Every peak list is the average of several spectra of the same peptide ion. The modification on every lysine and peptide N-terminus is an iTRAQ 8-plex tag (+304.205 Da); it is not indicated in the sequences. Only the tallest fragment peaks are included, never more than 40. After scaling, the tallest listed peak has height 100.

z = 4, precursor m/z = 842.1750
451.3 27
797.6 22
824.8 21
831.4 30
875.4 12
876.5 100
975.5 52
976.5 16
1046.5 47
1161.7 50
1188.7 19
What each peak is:
* 451.3 = y1 +K
* 876.5 = b5
* 975.5 = b6 +V
* 1046.5 = b7 +A
* 875.4 = y4-NH3
* 976.5 = b6 isotope
Best candidate: DDVELVAVNDPFITTEYM[Oxidation]TYMFK
ID confidence: low, 40%
Alternative assignments: DDVELVAVNDPFITTEYMTYM[Oxidation]FK (very low, 20%)

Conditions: Biological source: Arabidopsis thaliana. Acquired with CID fragmentation. Fragments were measured at unit resolution, so match them within 0.5 m/z.